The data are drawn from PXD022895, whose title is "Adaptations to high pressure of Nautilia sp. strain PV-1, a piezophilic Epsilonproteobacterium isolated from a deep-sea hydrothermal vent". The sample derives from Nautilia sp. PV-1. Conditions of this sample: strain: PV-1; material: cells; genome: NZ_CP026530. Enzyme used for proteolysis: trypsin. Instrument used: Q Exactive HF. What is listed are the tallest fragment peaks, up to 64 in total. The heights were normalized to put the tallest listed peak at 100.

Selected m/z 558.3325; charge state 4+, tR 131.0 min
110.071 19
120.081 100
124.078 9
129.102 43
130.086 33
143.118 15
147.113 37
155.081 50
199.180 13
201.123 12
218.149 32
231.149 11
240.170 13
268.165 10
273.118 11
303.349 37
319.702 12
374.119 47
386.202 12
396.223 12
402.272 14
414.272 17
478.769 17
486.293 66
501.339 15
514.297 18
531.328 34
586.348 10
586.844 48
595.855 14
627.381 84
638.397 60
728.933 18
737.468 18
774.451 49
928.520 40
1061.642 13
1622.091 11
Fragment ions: 120.081 immonium F, 627.381 b6, 486.293 y15 3+, 638.397 y6, 155.081 int. PG, 774.451 b7, 586.844 y12-NH3 2+, 129.102 y1-H2O, 928.520 b9, 147.113 y1, 531.328 y11 2+, 130.086 y1-NH3, 218.149 y2, 110.071 immonium H, 728.933 y15 2+, 737.468 y7, 514.297 b5, 501.339 y5, 402.272 y4, 1061.642 y11, 386.202 int. INSA, 319.702 y6 2+, 396.223 int. PGIQ, 201.123 y2-NH3, 273.118 int. NSA, 268.165 int. PGI
First choice: KINSAIFPGIQGGPLVHVIAAK
ID confidence: very strong, 99%
Alternative assignments: none
Chemical formula: C104H172N28O26
Precursor mass error: +0.5 ppm
Intensity explained: 80%
Backbone bonds with an ion: 11 of 21
Stretches of unproven order: K1-A5, P8-G9, I10-Q11, G12-L15, I19-A20